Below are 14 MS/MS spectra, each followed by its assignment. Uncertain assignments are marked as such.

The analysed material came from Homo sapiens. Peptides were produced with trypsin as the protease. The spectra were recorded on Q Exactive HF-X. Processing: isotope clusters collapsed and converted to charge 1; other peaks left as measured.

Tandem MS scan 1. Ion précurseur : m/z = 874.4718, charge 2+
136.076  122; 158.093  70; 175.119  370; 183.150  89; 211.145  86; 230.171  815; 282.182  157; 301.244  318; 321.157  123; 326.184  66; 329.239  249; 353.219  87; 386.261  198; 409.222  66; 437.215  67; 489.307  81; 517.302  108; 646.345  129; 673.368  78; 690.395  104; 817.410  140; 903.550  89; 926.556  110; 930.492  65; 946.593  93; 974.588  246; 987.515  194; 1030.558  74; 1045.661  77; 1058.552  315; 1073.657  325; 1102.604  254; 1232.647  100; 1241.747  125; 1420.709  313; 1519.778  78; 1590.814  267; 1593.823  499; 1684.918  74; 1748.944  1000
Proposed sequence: [+229.1629]-VGMEGGGLGAPLAAYR
Confidence in the match: confident
Other possibilities: none in contention
Calculated monoisotopic mass: 1746.9290 Da; Mass error: +0.0 ppm; Explained intensity: 53%; Backbone bonds with an ion: 10 of 15; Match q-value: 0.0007; Observed mass: 1746.929 Da; Order not fixed by the main ion series: P11-A13, A14-Y15
Peak annotations: 175.12 -> y1 +R, 409.22 -> y3 +AY, 690.40 -> y6 +PLA, 1102.60 -> y12, 329.24 -> b1 +[+229.1629]-V, 386.26 -> b2 +G, 517.30 -> b3 +M, 646.35 -> b4 +E, 817.41 -> b7 +GGG, 930.49 -> b8 +L, 987.52 -> b9 +G, 1058.55 -> b10 +A, 158.09 -> y1-17, 321.16 -> y2-17, 673.37 -> y6-17, 301.24 -> a1, 489.31 -> a3, 1030.56 -> a10, 282.18 -> internal-APL, 353.22 -> internal-APLA, 136.08 -> Y immonium, 230.17 -> intact tag

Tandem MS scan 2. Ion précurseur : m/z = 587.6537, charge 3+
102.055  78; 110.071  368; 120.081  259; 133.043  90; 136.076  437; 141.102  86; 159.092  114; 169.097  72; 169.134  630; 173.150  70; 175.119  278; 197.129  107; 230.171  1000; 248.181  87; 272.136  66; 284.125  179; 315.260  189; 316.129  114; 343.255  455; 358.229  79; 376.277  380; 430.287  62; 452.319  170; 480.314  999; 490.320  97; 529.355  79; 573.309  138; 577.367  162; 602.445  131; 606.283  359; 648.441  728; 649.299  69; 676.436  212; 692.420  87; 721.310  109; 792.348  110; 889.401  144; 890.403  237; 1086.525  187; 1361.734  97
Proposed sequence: [+229.1629]-LHPVPVPADWMNR
Confidence in the match: confident
Other possibilities: none in contention
Calculated monoisotopic mass: 1759.9395 Da; Mass error: -0.1 ppm; Explained intensity: 70%; Backbone bonds with an ion: 9 of 12; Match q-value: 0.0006; Observed mass: 1759.939 Da; Order not fixed by the main ion series: P5-V6, W10-N12
Peak annotations: 175.12 -> y1 +R, 606.28 -> y4 +WMN, 721.31 -> y5 +D, 792.35 -> y6 +A, 889.40 -> y7 +P, 343.26 -> b1 +[+229.1629]-L, 480.31 -> b2 +H, 577.37 -> b3 +P, 676.44 -> b4 +V, 272.14 -> y2-17, 315.26 -> a1, 452.32 -> a2, 648.44 -> a4, 141.10 -> internal-PA-28, 169.10 -> internal-PA, 169.13 -> internal-PV-28, 197.13 -> internal-PV, 284.13 -> internal-PAD, 110.07 -> H immonium, 159.09 -> W immonium, 230.17 -> intact tag

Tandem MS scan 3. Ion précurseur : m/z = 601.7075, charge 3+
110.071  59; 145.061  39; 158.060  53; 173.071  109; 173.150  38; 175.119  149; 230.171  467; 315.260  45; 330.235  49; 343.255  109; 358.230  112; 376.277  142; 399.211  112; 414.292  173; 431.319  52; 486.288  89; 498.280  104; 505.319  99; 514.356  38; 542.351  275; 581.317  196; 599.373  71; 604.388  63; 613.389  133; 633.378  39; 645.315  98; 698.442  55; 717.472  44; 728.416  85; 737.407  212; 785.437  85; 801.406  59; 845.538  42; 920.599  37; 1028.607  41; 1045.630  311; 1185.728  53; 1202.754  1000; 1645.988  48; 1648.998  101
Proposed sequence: [+229.1629]-GLK[+229.1629]YLHQEK[+229.1629]
Confidence in the match: fairly confident
Other possibilities: none in contention
Calculated monoisotopic mass: 1802.1023 Da; Mass error: -0.9 ppm; Explained intensity: 17%; Backbone bonds with an ion: 4 of 8; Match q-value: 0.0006; Observed mass: 1802.101 Da; Order not fixed by the main ion series: G1-Y4, L5-H6
Peak annotations: 376.28 -> y1 +K[+229.1629], 505.32 -> y2 +E, 633.38 -> y3 +Q, 920.60 -> b4, 110.07 -> H immonium, 230.17 -> intact tag

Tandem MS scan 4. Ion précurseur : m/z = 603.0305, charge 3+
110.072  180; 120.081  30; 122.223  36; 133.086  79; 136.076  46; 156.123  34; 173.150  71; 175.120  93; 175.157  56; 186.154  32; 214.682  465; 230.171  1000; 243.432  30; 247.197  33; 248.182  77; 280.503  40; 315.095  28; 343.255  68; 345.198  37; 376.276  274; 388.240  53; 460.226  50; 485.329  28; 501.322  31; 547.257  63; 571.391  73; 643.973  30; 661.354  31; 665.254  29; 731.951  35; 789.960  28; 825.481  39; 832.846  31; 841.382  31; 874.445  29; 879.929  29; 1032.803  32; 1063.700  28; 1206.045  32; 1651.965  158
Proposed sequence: [+229.1629]-DDSVVEK[+229.1629]SLK[+229.1629]
Confidence in the match: fairly confident
Other possibilities: none in contention
Calculated monoisotopic mass: 1806.0707 Da; Mass error: -0.6 ppm; Explained intensity: 42%; Backbone bonds with an ion: 5 of 9; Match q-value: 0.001; Observed mass: 1806.070 Da; Order not fixed by the main ion series: V4-E6, K7-L9
Peak annotations: 376.28 -> y1 +K[+229.1629], 731.95 -> y9^2, 345.20 -> b1 +[+229.1629]-D, 460.23 -> b2 +D, 547.26 -> b3 +S, 874.45 -> b6 +VVE, 230.17 -> intact tag

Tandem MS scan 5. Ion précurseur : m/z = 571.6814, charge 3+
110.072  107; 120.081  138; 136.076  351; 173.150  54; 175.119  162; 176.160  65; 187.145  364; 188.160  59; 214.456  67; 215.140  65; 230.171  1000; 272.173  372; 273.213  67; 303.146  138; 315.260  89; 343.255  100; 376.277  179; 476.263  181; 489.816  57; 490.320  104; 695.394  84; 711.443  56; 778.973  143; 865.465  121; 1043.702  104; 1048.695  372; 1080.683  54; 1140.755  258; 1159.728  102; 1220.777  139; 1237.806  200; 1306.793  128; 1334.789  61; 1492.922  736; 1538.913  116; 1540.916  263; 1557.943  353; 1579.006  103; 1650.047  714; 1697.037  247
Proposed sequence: [+229.1629]-IYK[+229.1629]NVM[+15.9949]NK[+229.1629]
Confidence in the match: fairly confident
Other possibilities: none in contention
Calculated monoisotopic mass: 1712.0263 Da; Mass error: -2.3 ppm; Explained intensity: 25%; Backbone bonds with an ion: 3 of 7; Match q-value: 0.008; Observed mass: 1712.022 Da; Order not fixed by the main ion series: Y2-M6
Peak annotations: 376.28 -> y1 +K[+229.1629], 490.32 -> y2 +N, 343.26 -> b1 +[+229.1629]-I, 1306.79 -> y7-64, 1159.73 -> b6-64, 315.26 -> a1, 136.08 -> Y immonium, 230.17 -> intact tag

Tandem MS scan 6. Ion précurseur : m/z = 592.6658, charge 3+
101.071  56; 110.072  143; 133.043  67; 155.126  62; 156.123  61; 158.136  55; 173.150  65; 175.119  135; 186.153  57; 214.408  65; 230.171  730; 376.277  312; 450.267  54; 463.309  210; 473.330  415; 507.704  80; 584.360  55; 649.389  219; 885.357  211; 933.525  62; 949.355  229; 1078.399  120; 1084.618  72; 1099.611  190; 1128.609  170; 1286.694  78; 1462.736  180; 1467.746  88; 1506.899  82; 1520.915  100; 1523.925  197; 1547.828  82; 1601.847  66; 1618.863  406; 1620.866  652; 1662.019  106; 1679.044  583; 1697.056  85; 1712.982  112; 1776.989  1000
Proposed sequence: [+229.1629]-C[+57.0215]GK[+229.1629]EGHWSK[+229.1629]
Confidence in the match: fairly confident
Other possibilities: none in contention
Calculated monoisotopic mass: 1774.9757 Da; Mass error: -0.1 ppm; Explained intensity: 23%; Backbone bonds with an ion: 4 of 8; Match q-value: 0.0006; Observed mass: 1774.976 Da; Order not fixed by the main ion series: C1-E4, G5-H6
Peak annotations: 376.28 -> y1 +K[+229.1629], 463.31 -> y2 +S, 649.39 -> y3 +W, 933.53 -> b4, 110.07 -> H immonium, 133.04 -> C(cam) immonium, 230.17 -> intact tag

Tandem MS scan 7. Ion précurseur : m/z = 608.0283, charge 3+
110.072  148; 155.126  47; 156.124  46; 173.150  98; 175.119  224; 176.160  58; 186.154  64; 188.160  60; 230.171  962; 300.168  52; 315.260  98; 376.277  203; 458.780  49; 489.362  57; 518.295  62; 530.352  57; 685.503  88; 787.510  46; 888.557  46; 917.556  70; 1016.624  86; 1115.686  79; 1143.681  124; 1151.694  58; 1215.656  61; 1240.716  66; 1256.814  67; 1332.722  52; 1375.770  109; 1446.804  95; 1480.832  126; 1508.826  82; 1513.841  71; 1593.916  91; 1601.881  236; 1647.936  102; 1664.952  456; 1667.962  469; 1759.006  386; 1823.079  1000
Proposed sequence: [+229.1629]-LSQEC[+57.0215]EK[+229.1629]LK[+229.1629]
Confidence in the match: fairly confident
Other possibilities: none in contention
Calculated monoisotopic mass: 1821.0639 Da; Mass error: -0.4 ppm; Explained intensity: 25%; Backbone bonds with an ion: 2 of 8; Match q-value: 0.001; Observed mass: 1821.063 Da; Order not fixed by the main ion series: L1-K7
Peak annotations: 376.28 -> y1 +K[+229.1629], 489.36 -> y2 +L, 1446.80 -> b8, 1375.77 -> y7-17, 315.26 -> a1, 530.35 -> a3, 230.17 -> intact tag

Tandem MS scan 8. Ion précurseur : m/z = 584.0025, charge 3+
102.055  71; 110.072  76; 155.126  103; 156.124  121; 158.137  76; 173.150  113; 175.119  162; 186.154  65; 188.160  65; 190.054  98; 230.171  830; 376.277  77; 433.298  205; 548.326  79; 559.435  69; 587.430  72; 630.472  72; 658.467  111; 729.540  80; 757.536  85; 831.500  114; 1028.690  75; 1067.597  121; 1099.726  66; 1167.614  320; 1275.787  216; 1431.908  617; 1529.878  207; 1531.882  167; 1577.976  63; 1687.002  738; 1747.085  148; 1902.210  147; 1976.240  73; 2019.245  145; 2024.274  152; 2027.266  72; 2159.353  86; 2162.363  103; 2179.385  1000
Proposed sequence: [+42.0106]-M[+15.9949]EPSSK[+229.1629]K[+229.1629]LTGR
Confidence in the match: fairly confident
Other possibilities: none in contention
Calculated monoisotopic mass: 1748.9861 Da; Mass error: -0.2 ppm; Explained intensity: 24%; Backbone bonds with an ion: 3 of 10; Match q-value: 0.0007; Observed mass: 1748.986 Da; Order not fixed by the main ion series: P3-G10
Peak annotations: 175.12 -> y1 +R, 1431.91 -> y9, 190.05 -> b1 +[+42.0106]-M[+15.9949], 102.06 -> E immonium, 230.17 -> intact tag

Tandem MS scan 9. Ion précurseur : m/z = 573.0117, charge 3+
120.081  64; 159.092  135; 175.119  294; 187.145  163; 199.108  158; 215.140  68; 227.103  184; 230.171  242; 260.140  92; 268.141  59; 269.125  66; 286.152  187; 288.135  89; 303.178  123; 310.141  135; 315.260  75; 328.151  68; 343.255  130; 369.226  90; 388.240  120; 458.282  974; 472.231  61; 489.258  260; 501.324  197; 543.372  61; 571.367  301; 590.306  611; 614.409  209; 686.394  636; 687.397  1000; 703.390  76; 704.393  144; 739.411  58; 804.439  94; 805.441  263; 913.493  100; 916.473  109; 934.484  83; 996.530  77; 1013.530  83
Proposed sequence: [+229.1629]-SALLPGPLELQPPR
Confidence in the match: fairly confident
Other possibilities: none in contention
Calculated monoisotopic mass: 1716.0137 Da; Mass error: -0.2 ppm; Explained intensity: 15%; Backbone bonds with an ion: 6 of 13; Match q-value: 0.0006; Observed mass: 1716.013 Da; Order not fixed by the main ion series: S1-A2, P5-L8, E9-Q11
Peak annotations: 175.12 -> y1 +R, 369.23 -> y3 +PP, 739.41 -> y6 +ELQ, 388.24 -> b2 +[+229.1629]-SA, 501.32 -> b3 +L, 614.41 -> b4 +L, 230.17 -> intact tag

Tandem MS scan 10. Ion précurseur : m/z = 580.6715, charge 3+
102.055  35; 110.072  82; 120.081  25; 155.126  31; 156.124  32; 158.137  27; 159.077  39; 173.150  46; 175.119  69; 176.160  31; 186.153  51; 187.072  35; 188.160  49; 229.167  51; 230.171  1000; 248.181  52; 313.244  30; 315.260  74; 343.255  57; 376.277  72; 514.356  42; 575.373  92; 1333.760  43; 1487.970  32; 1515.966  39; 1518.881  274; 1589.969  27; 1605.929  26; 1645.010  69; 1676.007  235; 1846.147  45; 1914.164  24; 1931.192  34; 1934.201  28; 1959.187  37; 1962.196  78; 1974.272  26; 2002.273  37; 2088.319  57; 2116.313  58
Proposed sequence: [+229.1629]-LM[+15.9949]EVC[+57.0215]K[+229.1629]EK[+229.1629]
Confidence in the match: fairly confident
Other possibilities: none in contention
Calculated monoisotopic mass: 1738.9930 Da; Mass error: -0.2 ppm; Explained intensity: 40%; Backbone bonds with an ion: 2 of 7; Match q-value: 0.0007; Observed mass: 1738.993 Da; Order not fixed by the main ion series: M2-E7
Peak annotations: 376.28 -> y1 +K[+229.1629], 343.26 -> b1 +[+229.1629]-L, 1333.76 -> y7-64, 315.26 -> a1, 102.06 -> E immonium, 230.17 -> intact tag

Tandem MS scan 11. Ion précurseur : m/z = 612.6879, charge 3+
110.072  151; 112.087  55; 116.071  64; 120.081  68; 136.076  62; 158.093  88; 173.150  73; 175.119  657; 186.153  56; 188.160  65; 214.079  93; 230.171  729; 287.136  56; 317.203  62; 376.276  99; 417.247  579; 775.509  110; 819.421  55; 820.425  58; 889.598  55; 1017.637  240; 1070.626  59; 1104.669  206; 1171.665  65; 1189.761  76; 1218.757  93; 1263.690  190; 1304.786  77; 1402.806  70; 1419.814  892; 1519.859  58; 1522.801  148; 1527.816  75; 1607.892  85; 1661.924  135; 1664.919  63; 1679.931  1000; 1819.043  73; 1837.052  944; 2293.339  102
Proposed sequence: [+229.1629]-STK[+229.1629]LESLSDLER
Confidence in the match: confident
Other possibilities: none in contention
Calculated monoisotopic mass: 1835.0406 Da; Mass error: +0.7 ppm; Explained intensity: 50%; Backbone bonds with an ion: 7 of 11; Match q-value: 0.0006; Observed mass: 1835.042 Da; Order not fixed by the main ion series: T2-K3, L4-E5, L7-S8, L10-E11
Peak annotations: 175.12 -> y1 +R, 417.25 -> y3 +LE, 819.42 -> y7, 1519.86 -> y11, 317.20 -> b1 +[+229.1629]-S, 775.51 -> b3 +TK[+229.1629], 1017.64 -> b5 +LE, 1104.67 -> b6 +S, 1304.79 -> b8 +LS, 1419.81 -> b9 +D, 158.09 -> y1-17, 287.14 -> y2-17, 112.09 -> R-17 immonium, 230.17 -> intact tag, 820.43 -> y7 isotope

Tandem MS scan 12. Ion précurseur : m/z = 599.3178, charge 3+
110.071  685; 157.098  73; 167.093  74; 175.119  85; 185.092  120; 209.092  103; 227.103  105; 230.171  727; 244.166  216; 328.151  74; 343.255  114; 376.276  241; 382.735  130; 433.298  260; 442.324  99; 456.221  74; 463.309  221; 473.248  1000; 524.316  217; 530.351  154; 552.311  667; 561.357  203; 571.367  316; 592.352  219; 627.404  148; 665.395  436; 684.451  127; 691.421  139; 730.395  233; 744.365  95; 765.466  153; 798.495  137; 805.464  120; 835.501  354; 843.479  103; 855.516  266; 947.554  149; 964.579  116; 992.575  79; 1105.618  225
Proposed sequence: [+42.0106]-TTTTTFK[+229.1629]GVDPNSR
Confidence in the match: tentative
Other possibilities: none in contention
Observed mass: 1794.932 Da
Peak annotations: 175.12 -> y1 +R, 473.25 -> y4 +PNS, 744.37 -> y7 +GVD, 456.22 -> y4-17, 227.10 -> b2-18, 328.15 -> b3-18, 230.17 -> intact tag

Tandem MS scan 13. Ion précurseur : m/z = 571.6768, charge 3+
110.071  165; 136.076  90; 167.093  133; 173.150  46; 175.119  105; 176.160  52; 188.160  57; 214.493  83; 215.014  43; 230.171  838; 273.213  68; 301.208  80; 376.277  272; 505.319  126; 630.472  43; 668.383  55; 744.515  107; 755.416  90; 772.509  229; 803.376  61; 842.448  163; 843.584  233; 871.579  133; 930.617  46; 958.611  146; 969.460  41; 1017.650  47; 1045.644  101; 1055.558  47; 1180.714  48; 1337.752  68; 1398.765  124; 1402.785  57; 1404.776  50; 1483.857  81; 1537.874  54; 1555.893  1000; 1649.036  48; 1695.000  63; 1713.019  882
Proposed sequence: [+229.1629]-AK[+229.1629]NVSSYEK[+229.1629]
Confidence in the match: confident
Other possibilities: none in contention
Calculated monoisotopic mass: 1712.0077 Da; Mass error: +0.5 ppm; Explained intensity: 63%; Backbone bonds with an ion: 8 of 8; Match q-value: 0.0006; Observed mass: 1712.009 Da; Order not fixed by the main ion series: none
Peak annotations: 376.28 -> y1 +K[+229.1629], 505.32 -> y2 +E, 668.38 -> y3 +Y, 755.42 -> y4 +S, 842.45 -> y5 +S, 1055.56 -> y7 +NV, 301.21 -> b1 +[+229.1629]-A, 772.51 -> b3 +K[+229.1629]N, 871.58 -> b4 +V, 958.61 -> b5 +S, 1045.64 -> b6 +S, 1337.75 -> b8 +YE, 273.21 -> a1, 630.47 -> a2, 744.52 -> a3, 843.58 -> a4, 930.62 -> a5, 1017.65 -> a6, 1713.02 -> prec, 136.08 -> Y immonium, 230.17 -> intact tag

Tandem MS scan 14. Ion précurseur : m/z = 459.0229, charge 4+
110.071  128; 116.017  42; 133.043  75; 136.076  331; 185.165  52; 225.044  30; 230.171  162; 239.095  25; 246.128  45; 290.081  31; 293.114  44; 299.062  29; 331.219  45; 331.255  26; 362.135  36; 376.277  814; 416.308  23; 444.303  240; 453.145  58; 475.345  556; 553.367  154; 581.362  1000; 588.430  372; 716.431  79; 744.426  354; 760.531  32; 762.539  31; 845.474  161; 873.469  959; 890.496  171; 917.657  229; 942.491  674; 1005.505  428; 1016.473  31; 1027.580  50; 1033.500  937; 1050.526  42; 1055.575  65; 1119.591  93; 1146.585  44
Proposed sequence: [+229.1629]-TLHYEC[+57.0215]IVLVK[+229.1629]
Confidence in the match: confident
Other possibilities: none in contention
Calculated monoisotopic mass: 1832.0636 Da; Mass error: -0.6 ppm; Explained intensity: 80%; Backbone bonds with an ion: 10 of 10; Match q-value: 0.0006; Observed mass: 1832.062 Da; Order not fixed by the main ion series: none
Peak annotations: 376.28 -> y1 +K[+229.1629], 475.35 -> y2 +V, 588.43 -> y3 +L, 331.22 -> b1 +[+229.1629]-T, 444.30 -> b2 +L, 581.36 -> b3 +H, 744.43 -> b4 +Y, 873.47 -> b5 +E, 1033.50 -> b6 +C[+57.0215], 1146.59 -> b7 +I, 416.31 -> a2, 553.37 -> a3, 716.43 -> a4, 845.47 -> a5, 1005.51 -> a6, 290.08 -> internal-EC[+57.0215], 293.11 -> internal-YE, 453.15 -> internal-YEC[+57.0215], 110.07 -> H immonium, 133.04 -> C(cam) immonium, 136.08 -> Y immonium, 230.17 -> intact tag